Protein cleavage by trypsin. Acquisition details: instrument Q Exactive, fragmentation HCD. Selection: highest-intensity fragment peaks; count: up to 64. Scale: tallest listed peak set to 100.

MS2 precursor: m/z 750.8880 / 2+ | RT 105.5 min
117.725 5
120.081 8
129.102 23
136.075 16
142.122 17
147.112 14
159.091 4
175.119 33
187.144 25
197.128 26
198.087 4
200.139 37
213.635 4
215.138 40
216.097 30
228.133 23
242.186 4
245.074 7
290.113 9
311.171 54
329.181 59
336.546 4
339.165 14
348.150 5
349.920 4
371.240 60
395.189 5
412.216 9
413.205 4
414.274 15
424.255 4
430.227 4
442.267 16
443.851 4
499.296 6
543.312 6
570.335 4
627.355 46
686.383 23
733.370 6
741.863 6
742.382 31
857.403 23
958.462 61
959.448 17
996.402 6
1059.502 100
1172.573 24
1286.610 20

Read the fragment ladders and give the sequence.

The uncharged mass of the precursor at m/z 750.8880 (2+) is 1499.761 Da.

Series: y; read from: C-terminus; start: water plus a proton (19.018):
y1 175.119: +156.101 = R
y3 371.240: +196.121 = a gap, perhaps P + V
y4 499.296: +128.056 = Q
y5 570.335: +71.039 = A
y6 627.355: +57.020 = G
y7 742.382: +115.027 = D
y8 857.403: +115.021 = D
y9 958.462: +101.059 = T
y10 1059.502: +101.040 = T
y11 1172.573: +113.071 = L/I
Spacing between the final y ion and MH+: 328.20 = a gap of unknown composition

Reading the b ions from the N-terminus, with a proton (1.007) as the start:
b2 215.138: +214.131 = a gap, perhaps L/I + T
b3 329.181: +114.043 = N
b4 442.267: +113.086 = L/I
b5 543.312: +101.045 = T

Together the steps give <214.131>NLTTDDGAQ<196.121>R, with each open stretch written as its mass. Leu and Ile weigh the same, so both are written L.

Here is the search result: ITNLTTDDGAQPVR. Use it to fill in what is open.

214.131: IT, 214.132 by calculation
196.121: PV, 196.121 by calculation
Total: 1499.758 Da calculated, 1499.761 Da from the precursor.

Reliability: very strong, 99%
Peak assignments: y1+ at 175.119, y3+ at 371.240, y4+ at 499.296, y5+ at 570.335, y6+ at 627.355, y7+ at 742.382, y8+ at 857.403, y9+ at 958.462, y10+ at 1059.502, y11+ at 1172.573, b2+ at 215.138, b3+ at 329.181, b4+ at 442.267, b5+ at 543.312, b2-H2O+ at 197.128, b3-H2O+ at 311.171, b4-H2O+ at 424.255, a2+ at 187.144, TN-H2O internal at 198.087, NL-CO internal at 200.139, TN internal at 216.097, NL internal at 228.133, TNLT internal at 430.227